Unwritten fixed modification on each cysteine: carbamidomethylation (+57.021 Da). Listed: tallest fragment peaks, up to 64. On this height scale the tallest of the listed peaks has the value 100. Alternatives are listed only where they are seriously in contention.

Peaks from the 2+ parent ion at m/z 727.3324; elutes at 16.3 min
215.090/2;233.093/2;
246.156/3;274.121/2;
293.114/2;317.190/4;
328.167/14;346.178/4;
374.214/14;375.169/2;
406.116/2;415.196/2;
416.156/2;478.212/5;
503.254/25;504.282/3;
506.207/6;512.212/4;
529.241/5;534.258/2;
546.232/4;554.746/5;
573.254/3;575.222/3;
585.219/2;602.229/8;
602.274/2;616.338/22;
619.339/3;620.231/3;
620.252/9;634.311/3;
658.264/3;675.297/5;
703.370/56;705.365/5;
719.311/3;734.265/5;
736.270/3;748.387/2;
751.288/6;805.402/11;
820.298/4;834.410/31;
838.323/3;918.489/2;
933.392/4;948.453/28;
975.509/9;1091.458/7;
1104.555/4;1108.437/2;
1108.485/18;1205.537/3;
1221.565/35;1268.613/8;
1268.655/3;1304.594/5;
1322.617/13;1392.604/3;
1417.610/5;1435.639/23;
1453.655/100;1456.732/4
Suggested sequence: MTLCNMSIEGAAR
How sure: near certain, 99%
Other contenders: none found
Theoretical neutral mass: 1452.6523 Da
Share of listed intensity explained: 74%
Taxon: Akkermansia muciniphila
Order not shown by the fragments: A12-R13
Peak labels: b2+ = 233.093; y2+ = 246.156; internal-LC = 274.121; y3+ = 317.190; b3-H2O+ = 328.167; b3+ = 346.178; y4+ = 374.214; internal-TLC = 375.169; a4+ = 478.212; y5+ = 503.254; b4+ = 506.207; y10-NH3++ = 546.232; y10++ = 554.746; y11-H2O++ = 602.274; y6+ = 616.338; b5+ = 620.252; y7+ = 703.370; b6-NH3+ = 734.265; b6+ = 751.288; y8+ = 834.410; b7+ = 838.323; b8-H2O+ = 933.392; y9+ = 948.453; y10-NH3+ = 1091.458; y10+ = 1108.485; y11+ = 1221.565; y12-H2O+ = 1304.594; y12+ = 1322.617; precursor+ = 1453.655
Likely interfering peptide: AIYEGLTEAEISR (2+, m/z 726.37): b5+ = 534.258; b7+ = 748.387; y7+ = 805.402; y8+ = 918.489; y9+ = 975.509; y10+ = 1104.555

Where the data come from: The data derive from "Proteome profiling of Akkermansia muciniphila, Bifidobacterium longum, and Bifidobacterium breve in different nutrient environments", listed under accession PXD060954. Sample origin: Akkermansia muciniphila ATCC BAA-835. The sample: strain: ATCC BAA-835; treatment: monoculture; medium: BHI base medium; material: cell pellet; time: 24 h. enzyme=trypsin. Mass spectrometer used: timsTOF Pro.